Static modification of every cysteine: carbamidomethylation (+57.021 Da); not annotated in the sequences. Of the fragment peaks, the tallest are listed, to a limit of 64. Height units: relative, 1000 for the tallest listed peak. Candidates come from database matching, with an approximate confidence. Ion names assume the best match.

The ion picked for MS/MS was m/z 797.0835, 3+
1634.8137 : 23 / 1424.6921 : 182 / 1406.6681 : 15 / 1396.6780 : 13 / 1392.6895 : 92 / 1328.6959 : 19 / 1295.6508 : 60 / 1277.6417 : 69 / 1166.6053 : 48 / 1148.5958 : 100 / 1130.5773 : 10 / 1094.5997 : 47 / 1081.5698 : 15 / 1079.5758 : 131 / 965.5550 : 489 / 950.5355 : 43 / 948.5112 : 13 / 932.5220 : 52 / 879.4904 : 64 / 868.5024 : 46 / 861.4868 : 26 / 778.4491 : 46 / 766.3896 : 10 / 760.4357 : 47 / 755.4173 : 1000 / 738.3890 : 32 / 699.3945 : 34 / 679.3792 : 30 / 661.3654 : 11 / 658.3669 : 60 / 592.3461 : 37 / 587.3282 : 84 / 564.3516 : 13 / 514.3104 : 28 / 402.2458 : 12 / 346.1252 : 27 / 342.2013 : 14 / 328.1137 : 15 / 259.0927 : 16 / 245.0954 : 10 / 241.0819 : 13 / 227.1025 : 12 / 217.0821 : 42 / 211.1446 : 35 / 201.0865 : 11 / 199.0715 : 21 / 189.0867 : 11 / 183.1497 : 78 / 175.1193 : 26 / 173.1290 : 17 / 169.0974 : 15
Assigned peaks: y1 (175.1193), y3 (402.2458), y5 (587.3282), y6 (658.3669), y7 (755.4173), y8 (868.5024), y9 (965.5550), y10 (1094.5997), b3 (342.2013), b5 (592.3461), b6 (679.3792), b7 (778.4491), b8 (879.4904), b9 (950.5355), b10 (1079.5758), b11 (1166.6053), b12 (1295.6508), b13 (1424.6921), y7-NH3 (738.3890), b6-H2O (661.3654), b7-H2O (760.4357), b8-H2O (861.4868), b9-H2O (932.5220), b11-H2O (1148.5958), b12-H2O (1277.6417), a5 (564.3516), internal PA (169.0974), internal PL-CO (183.1497), internal ES-CO (189.0867), internal ES-H2O (199.0715), internal AE (201.0865), internal PL (211.1446), internal ES (217.0821), internal EP (227.1025), internal EE-H2O (241.0819), internal EE (259.0927), internal ESE-H2O (328.1137), internal ESE (346.1252)
Top hit: LDLLHSVTAESEEPLPAGQLNR
Reliability: 50%
Not ruled out: LDLLHSVTAESEEPLPAGQINR, 50%
The sequence fits with Ile and with Leu.
Measured neutral mass: 2388.229 Da

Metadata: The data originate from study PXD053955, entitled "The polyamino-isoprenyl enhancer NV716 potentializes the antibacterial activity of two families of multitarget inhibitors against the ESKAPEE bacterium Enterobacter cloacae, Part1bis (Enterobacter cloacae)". The sample analysed here came from Enterobacter cloacae. Experimental condition: strain: ATCC 23355; material: cell lysate; extract: streptavidin enrichment of click-labelled proteins. The digestion used trypsin. The peptides were measured on Q Exactive Plus. Peaks come from MaxQuant's processed lists, in which most multiply charged fragments are given as 1+.